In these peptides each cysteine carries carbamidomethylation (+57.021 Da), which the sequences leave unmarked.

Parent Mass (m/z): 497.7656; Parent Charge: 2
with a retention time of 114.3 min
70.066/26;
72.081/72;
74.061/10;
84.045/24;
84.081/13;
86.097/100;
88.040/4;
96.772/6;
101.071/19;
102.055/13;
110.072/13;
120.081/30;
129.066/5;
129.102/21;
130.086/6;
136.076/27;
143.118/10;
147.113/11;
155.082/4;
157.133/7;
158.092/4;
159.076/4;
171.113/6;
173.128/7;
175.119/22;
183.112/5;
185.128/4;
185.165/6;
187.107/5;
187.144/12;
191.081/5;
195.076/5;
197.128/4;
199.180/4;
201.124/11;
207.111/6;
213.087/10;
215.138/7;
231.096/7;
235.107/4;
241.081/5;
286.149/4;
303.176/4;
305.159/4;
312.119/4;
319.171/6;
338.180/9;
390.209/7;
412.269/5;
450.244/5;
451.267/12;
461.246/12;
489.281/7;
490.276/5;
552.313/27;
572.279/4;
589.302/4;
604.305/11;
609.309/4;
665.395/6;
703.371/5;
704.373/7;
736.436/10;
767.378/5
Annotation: 175.119 [y1], 338.180 [y2], 451.267 [y3], 552.313 [y4], 665.395 [y5], 736.436 [y6], 158.092 [y1-NH3], 241.081 [b2-H2O], 312.119 [b3-H2O], 102.055 [a1], 231.096 [a2], 74.061 [T immonium], 84.045 [E-H2O immonium], 86.097 [L/I immonium], 136.076 [Y immonium]
Peptide candidates: {"EEALTLYR": 0.99}
Molecular formula: C44H71N11O15; Intensity explained: 39%; Bond coverage: 6 of 7; Termini: one end was not made by the enzyme; Order not fixed by the main ion series: none

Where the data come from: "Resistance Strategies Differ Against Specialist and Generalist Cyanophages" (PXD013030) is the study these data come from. Sample details: organism: Synechococcus; treatment: cyanophage infection. The peptides result from digestion with trypsin. The mass spectrometer used was Q Exactive, with HCD as the fragmentation method.